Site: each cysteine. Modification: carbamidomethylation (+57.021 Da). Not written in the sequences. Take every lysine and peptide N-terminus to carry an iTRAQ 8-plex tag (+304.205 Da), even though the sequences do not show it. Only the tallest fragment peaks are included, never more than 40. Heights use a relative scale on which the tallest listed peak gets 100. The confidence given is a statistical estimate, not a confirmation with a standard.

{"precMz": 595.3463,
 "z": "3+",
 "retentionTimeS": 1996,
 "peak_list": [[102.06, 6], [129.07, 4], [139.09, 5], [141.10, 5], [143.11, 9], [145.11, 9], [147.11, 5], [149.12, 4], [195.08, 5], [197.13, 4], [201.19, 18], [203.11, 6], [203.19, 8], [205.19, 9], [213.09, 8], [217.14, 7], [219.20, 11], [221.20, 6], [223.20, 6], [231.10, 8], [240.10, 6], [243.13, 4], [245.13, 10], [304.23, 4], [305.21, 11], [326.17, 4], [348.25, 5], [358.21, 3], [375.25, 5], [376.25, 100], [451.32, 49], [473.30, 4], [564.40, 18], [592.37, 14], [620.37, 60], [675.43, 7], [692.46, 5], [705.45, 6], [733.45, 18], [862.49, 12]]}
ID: APFLETEQLK
Estimated confidence: 99%
Not ruled out: none
Formula: C68[13C]14H134N18[15N]2O23 | Intensity explained: 63% | Bonds covered: 8 of 9 | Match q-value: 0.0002 | Neutral mass: 1783.017 Da
Fragment matches: cleaved tag = 305.21 | a1 = 348.25 | b1 = 376.25 | y1 = 451.32 | b2 = 473.30 | y2 = 564.40 | a3 = 592.37 | b3 = 620.37 | y3-NH3 = 675.43 | y3 = 692.46 | a4 = 705.45 | b4 = 733.45 | b5 = 862.49

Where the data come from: Biological source: Felis catus. Recorded for this sample: time: 7 days post-infection. The proteins had been digested by trypsin. MS used: TripleTOF 5600.